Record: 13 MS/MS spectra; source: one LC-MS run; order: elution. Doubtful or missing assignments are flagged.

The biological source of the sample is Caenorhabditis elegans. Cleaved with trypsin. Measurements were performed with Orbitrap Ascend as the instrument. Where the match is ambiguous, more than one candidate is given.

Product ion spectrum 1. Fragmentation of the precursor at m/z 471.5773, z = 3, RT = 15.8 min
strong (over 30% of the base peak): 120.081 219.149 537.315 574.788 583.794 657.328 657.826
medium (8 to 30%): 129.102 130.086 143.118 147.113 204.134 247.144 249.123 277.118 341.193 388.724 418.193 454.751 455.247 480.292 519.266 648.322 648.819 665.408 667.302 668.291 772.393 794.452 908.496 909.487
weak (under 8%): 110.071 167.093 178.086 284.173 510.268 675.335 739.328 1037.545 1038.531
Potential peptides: {"VFEENEKPVH[+57.0215]K": "fair, 70%"}
Neutral mass: 1411.710 Da
Marked peaks:
mz,ion
657.328,y10++
657.826,y10++ 13C
120.081,imm. F
219.149,a2
583.794,y9++
574.788,y9-H2O++
537.315,y4
129.102,y1-H2O
277.118,int FE
249.123,int FE-CO
648.819,y10-NH3++
247.144,b2
794.452,y6
665.408,y5
341.193,y2
147.113,y1
648.322,y10-H2O++
908.496,y7
130.086,y1-NH3
388.724,y6-H2O++
454.751,y7++
510.268,y8-H2O++
110.071,imm. H
1037.545,y8

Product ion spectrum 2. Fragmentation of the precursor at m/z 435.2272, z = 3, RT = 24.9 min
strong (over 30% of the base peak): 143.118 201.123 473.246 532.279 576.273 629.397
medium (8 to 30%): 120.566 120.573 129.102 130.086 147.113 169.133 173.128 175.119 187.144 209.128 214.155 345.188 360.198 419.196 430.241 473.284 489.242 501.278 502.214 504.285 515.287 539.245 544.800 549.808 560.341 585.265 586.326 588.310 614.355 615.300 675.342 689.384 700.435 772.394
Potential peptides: {"K[+58.0055]TMIPVSENAR": "tentative, 55%"}
Neutral mass: 1302.660 Da
Marked peaks:
mz,ion
576.273,y5
532.279,b4
175.119,y1
772.394,y7
675.342,y6
360.198,y3
489.242,y4
419.196,b3
504.285,a4

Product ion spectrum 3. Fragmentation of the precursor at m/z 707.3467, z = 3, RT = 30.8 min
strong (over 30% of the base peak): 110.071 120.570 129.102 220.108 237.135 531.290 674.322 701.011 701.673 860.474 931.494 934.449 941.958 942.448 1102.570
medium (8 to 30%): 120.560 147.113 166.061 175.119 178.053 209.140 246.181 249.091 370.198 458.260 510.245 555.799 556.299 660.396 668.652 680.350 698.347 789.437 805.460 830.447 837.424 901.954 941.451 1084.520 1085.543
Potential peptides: no peptide assigned
Neutral mass: 2119.018 Da

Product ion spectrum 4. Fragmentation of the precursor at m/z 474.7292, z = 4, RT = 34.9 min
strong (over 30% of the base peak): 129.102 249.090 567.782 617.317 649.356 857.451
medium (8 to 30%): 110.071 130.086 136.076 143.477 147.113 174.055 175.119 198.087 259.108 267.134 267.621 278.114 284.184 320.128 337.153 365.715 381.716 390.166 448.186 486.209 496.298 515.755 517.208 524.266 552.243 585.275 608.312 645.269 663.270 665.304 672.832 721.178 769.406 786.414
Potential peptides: {"M[+15.9949]TAQSQVSW[+3.9949]AHPEYIK": "good, 90%"}
Mods: oxidation on M1 and oxidation to kynurenine on W9; Source protein: Zinc finger protein sdc-3 (sdc-3, P34706); Location: 1964-1979; Neutral mass: 1894.888 Da
Marked peaks:
mz,ion
567.782,y9++
649.356,y5
617.317,y10++
249.090,b2
857.451,y7
129.102,y1-H2O
786.414,y6
147.113,y1
448.186,b4
136.076,imm. Y
130.086,y1-NH3
110.071,imm. H
672.832,y11-NH3++
320.128,b3
524.266,y8++
663.270,b6
278.114,int SW[+3.9949]
517.208,b5-H2O
390.166,int PEY
608.312,y10-H2O++
486.209,int SW[+3.9949]AH
515.755,y8-NH3++
645.269,b6-H2O

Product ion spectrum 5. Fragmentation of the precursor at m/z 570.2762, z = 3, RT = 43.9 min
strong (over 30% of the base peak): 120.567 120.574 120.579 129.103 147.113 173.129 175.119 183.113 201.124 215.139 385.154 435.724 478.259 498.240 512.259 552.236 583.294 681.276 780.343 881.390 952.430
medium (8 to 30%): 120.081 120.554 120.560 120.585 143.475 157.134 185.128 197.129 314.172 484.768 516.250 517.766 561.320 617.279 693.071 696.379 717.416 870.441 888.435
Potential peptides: no reliable match
Neutral mass: 1707.807 Da

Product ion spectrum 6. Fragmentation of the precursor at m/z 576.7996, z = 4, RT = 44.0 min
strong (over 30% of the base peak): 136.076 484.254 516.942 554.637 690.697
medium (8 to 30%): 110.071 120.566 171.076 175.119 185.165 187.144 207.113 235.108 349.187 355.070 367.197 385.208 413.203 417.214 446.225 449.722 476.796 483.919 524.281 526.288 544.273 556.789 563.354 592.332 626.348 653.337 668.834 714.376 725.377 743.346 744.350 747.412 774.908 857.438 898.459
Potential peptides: unassigned
Neutral mass: 2303.169 Da

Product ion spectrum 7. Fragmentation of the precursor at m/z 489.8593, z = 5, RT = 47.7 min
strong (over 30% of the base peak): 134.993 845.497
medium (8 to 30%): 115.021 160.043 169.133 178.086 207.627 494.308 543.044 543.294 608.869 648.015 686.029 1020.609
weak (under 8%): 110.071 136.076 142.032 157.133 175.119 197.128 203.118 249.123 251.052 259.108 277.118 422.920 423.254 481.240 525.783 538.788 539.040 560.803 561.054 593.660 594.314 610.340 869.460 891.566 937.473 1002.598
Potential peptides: {"[+42.0106]-YALNYQRPPLHIDKFDEKR": "speculative, 35%"}
Neutral mass: 2444.260 Da
Marked peaks:
mz,ion
178.086,a1
686.029,y16+++
648.015,y15+++
207.627,y3-H2O++
249.123,a2
136.076,imm. Y
110.071,imm. H
594.314,y9++
525.783,y8++
277.118,b2
175.119,y1
937.473,y7
259.108,b2-H2O
593.660,y14+++

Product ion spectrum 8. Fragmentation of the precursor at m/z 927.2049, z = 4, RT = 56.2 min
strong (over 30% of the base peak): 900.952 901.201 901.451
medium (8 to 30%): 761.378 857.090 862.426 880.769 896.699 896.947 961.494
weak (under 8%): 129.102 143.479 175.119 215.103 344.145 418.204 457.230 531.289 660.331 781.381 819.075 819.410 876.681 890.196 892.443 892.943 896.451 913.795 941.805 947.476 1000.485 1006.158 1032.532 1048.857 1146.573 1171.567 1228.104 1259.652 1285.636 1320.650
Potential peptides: not identified
Neutral mass: 3704.790 Da

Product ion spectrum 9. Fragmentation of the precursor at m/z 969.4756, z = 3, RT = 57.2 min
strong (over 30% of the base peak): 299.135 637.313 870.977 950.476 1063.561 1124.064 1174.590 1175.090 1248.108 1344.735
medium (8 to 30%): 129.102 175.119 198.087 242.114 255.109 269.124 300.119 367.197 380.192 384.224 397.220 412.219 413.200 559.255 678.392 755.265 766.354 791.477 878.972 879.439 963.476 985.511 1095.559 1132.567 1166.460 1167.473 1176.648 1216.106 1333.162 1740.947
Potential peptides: {"[+26.0157]-TNGIM[+15.9949]TGGYNDPGNKPALIALEPMYAR": "good, 85%"}
Mods: an acetaldehyde adduct on the N-terminus and oxidation on M5; Source protein: Mitotic chromosome and X-chromosome-associated protein mix-1 (mix-1, Q09591); Location: 673-699; Neutral mass: 2905.405 Da
Marked peaks:
mz,ion
870.977,y16++
1344.735,y12
950.476,y8
637.313,y5
299.135,b3
1175.090,b23-H2O++
1248.108,y23++
1063.561,y9
1124.064,y21++
1174.590,y22++
879.439,y7
766.354,y6
397.220,int PGNK
1740.947,y16
412.219,b4
559.255,b5
1216.106,y23-CH4SO++
242.114,b2
1176.648,y10
1095.559,y20++
1333.162,y25++
384.224,a4
175.119,y1
985.511,y18++
963.476,precursor-H2O+++
269.124,int PGN

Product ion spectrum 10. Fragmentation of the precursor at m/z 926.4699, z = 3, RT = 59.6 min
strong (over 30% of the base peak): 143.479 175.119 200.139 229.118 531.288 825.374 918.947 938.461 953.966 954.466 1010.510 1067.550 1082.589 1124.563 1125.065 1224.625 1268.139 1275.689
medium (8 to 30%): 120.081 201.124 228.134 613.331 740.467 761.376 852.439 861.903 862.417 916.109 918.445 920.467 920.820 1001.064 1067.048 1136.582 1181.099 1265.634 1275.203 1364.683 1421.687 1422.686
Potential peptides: {"AGLSSIDLLALDEDVQ[+0.9840]GQVSESHKHK": "fair, 80%"}
Neutral mass: 2776.388 Da
Marked peaks:
mz,ion
1125.065,y20++
954.466,y17++
1067.550,y19++
918.947,y16++
1136.582,y10
920.467,precursor-H2O+++
852.439,y7
1265.634,y11

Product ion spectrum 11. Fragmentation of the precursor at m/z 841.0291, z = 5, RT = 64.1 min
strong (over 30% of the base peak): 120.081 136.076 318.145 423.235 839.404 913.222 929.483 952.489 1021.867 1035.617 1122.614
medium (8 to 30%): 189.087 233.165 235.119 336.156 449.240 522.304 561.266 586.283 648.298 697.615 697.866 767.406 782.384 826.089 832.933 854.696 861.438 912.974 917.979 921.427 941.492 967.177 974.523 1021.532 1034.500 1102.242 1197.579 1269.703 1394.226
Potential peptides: {"STFLSEQQLYLPTLGIENKPH[+57.0215]VAFEMGLLGNSGMFFK": "speculative, 10%", "STFLSEQQLYLPTLGIENK[+57.0215]PHVAFEMGLLGNSGMFFK": "speculative, 10%", "STFLSEQQLYLPTLGIENKPHVAFEM[+57.0215]GLLGNSGMFFK": "speculative, 5%"}
The fragments leave the site open.
Neutral mass: 4200.109 Da
Marked peaks for the leading candidate:
mz,ion
318.145,b3-H2O
120.081,imm. F
136.076,imm. Y
336.156,b3
921.427,b8
449.240,b4
1197.579,b10
189.087,b2

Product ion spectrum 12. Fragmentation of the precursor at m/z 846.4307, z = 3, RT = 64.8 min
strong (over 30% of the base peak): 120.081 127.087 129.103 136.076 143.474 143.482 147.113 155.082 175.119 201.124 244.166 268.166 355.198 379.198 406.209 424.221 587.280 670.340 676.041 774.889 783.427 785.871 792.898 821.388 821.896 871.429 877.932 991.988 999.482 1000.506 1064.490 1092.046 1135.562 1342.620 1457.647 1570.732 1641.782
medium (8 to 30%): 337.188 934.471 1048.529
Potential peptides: {"[+26.0157]-AGLSSIDLLALDEDVQGQVSESHK": "fair, 80%"}
Neutral mass: 2536.270 Da
Marked peaks:
mz,ion
991.988,y18++
155.082,b2
871.429,y8
1457.647,y13
821.896,y15++ 13C
1135.562,y21++
670.340,b7
129.103,y1-H2O
268.166,b3
877.932,y16++
424.221,b5-H2O
127.087,a2
999.482,y9
587.280,y5
1092.046,y20++
821.388,y15++
1641.782,y15
355.198,b4
785.871,y14++
1570.732,y14
1342.620,y12
147.113,y1
201.124,int LS
783.427,b8
1048.529,y19++
337.188,b4-H2O
934.471,y17++

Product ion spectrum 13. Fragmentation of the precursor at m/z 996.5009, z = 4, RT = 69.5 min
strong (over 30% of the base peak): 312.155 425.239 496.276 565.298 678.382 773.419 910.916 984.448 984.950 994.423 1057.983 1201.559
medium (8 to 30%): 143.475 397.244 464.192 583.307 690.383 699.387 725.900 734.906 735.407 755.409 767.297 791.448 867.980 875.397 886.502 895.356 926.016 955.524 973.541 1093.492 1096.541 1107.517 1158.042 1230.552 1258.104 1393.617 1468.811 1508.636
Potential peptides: {"[+26.0157]-LGDLASIPIKFDTAISTVFFAQLDYHVVQTSDEC[+57.0215]R": "good, 90%"}
Mods: an acetaldehyde adduct on the N-terminus and carbamidomethylation on C34; Source protein: Chromosome condensation protein dpy-27 (dpy-27, P48996); Location: 627-661; Neutral mass: 3981.974 Da
Marked peaks:
mz,ion
1057.983,y17++
984.950,y16++ 13C
565.298,b6-H2O
1201.559,y20++
678.382,b7-H2O
496.276,b5
984.448,y16++
910.916,y15++
994.423,y8
425.239,b4
312.155,b3
725.900,b14-H2O++
1107.517,y18++
397.244,a4
895.356,y7
699.387,b13++
1468.811,b14
1158.042,y19++
1393.617,y11
767.297,y6
1230.552,y10
791.448,b15++
926.016,b18-H2O++
1093.492,y9
875.397,y14++
583.307,b6
1096.541,y28+++
735.407,b14++ 13C
734.906,b14++
464.192,y3
1508.636,y12
1258.104,y21++
690.383,b13-H2O++